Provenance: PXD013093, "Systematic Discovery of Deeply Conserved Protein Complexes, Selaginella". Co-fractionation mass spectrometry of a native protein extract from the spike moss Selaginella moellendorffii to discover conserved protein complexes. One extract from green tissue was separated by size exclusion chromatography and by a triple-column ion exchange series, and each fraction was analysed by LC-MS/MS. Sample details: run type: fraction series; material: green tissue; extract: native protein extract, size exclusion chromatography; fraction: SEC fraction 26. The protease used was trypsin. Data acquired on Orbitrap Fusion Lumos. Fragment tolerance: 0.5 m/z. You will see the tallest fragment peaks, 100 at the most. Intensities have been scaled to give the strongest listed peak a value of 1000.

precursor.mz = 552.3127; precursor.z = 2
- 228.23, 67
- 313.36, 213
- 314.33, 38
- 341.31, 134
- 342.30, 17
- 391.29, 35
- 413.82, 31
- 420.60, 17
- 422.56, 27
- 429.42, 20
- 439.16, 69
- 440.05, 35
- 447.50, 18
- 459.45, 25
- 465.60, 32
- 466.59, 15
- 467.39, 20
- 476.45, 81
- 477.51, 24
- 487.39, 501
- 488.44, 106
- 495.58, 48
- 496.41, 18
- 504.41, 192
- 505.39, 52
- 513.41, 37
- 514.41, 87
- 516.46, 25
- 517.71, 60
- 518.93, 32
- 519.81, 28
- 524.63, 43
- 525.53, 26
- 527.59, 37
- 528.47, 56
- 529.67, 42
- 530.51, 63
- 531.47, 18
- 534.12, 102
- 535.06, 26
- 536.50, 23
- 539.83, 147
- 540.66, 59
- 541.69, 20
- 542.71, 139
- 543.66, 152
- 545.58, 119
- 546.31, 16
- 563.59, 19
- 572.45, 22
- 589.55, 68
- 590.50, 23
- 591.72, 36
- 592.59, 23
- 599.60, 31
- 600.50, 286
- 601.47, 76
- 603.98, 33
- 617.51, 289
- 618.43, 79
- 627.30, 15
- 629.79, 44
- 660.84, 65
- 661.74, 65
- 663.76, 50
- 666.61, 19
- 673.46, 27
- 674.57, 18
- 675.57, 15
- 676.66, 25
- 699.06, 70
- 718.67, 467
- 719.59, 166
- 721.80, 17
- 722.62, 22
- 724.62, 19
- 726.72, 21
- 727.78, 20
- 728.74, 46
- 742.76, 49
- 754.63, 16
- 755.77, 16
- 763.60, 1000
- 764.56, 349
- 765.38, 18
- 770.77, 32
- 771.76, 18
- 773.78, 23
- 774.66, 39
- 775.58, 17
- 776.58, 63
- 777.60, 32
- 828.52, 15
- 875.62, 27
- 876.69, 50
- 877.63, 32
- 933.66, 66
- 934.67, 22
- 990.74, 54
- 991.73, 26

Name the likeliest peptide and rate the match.
IGGIYLPNTR [0.99]

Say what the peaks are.
* 228.23 = b3
* 313.36 = a4
* 341.31 = b4
* 476.45 = a5
* 487.39 = y4
* 488.44 = y4 isotope
* 504.41 = b5
* 505.39 = b5 isotope
* 543.66 = prec-H2O^2
* 600.50 = y5
* 601.47 = y5 isotope
* 617.51 = b6
* 618.43 = b6 isotope
* 763.60 = y6
* 764.56 = y6 isotope
* 876.69 = y7
* 877.63 = y7 isotope
* 933.66 = y8
* 934.67 = y8 isotope
* 990.74 = y9
* 991.73 = y9 isotope

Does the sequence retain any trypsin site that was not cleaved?
None were missed.

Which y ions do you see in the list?
y4, y5, y6, y7, y8 and y9.